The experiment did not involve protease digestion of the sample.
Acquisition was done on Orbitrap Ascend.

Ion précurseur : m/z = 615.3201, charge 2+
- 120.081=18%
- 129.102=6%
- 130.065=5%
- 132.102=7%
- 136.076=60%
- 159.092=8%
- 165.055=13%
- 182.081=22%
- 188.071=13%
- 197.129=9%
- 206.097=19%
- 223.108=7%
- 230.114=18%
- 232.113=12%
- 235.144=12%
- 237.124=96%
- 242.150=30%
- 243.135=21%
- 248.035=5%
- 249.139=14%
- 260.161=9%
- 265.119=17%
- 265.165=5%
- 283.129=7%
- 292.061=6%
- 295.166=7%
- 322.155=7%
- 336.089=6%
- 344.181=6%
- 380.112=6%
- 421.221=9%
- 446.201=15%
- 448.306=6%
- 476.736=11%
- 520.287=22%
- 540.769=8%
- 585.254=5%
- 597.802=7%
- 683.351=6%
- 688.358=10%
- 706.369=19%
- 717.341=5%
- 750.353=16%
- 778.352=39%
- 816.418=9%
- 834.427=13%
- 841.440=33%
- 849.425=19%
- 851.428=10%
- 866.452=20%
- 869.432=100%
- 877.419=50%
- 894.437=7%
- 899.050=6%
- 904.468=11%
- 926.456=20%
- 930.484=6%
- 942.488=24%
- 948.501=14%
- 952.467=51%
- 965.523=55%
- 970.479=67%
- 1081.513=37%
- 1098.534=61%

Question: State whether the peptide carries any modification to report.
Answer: Modifications to report: none.

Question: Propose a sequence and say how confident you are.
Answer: TYVRWYTQL
Conf.: 0.99

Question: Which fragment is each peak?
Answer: 132.102 is y1; 260.161 is y2; 866.452 is y6; 965.523 is y7; 265.119 is b2; 520.287 is b4; 706.369 is b5; 869.432 is b6; 970.479 is b7; 1098.534 is b8; 242.150 is y2-H2O; 243.135 is y2-NH3; 344.181 is y3-NH3; 849.425 is y6-NH3; 948.501 is y7-NH3; 688.358 is b5-H2O; 851.428 is b6-H2O; 952.467 is b7-H2O; 476.736 is b7-H2O^2; 1081.513 is b8-NH3; 540.769 is b8-H2O^2; 237.124 is a2; 841.440 is a6; 942.488 is a7; 230.114 is internal TQ; 136.076 is immonium Y; 159.092 is immonium W

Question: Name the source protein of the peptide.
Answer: Chloride channel CLIC-like protein 1 (CLCC1, Q96S66), residues 205 to 213.

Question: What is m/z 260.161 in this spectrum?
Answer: Ion: y2. m/z: 260.161. Corresponds to the last 2 residues (QL), charge 1+.

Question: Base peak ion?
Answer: m/z 869.432 is assigned as b6, that is, the first 6 residues (TYVRWY), charge 1+.